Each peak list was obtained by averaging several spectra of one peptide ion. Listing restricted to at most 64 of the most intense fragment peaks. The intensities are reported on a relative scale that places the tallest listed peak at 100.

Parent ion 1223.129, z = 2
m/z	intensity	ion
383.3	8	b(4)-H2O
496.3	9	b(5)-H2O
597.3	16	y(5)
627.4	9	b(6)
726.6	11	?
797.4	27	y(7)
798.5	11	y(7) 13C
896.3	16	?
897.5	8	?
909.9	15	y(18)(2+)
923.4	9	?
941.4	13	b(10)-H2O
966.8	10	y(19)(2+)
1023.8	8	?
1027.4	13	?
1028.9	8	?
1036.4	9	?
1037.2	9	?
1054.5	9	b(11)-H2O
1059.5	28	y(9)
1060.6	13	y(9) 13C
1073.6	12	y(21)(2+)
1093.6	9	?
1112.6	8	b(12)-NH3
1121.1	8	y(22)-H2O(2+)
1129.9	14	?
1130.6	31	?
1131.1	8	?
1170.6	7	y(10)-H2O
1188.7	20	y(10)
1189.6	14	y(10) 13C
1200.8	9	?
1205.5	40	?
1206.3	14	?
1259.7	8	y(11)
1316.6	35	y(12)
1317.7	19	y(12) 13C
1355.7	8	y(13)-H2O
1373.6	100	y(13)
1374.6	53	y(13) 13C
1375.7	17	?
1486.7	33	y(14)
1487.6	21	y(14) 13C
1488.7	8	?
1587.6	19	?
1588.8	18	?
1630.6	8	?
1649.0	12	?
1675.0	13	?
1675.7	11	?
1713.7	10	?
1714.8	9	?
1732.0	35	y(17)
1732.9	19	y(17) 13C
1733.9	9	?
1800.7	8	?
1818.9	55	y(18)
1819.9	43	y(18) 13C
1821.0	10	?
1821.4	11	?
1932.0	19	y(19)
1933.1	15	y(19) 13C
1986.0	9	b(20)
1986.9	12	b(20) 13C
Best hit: ADITLISGSTLGGAEYVAEHLAEK (high, 99%)
Molecular formula: C107H173N27O38
Calculated mass: 2444.2435 Da
Share of listed intensity explained: 66%
Backbone bonds with an ion: 13 of 23
Protein: Protein MioC (mioC, P03817)

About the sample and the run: Sample origin: Escherichia coli. Fragmentation = CID. Low-resolution MS/MS; allow 0.5 m/z on fragment masses.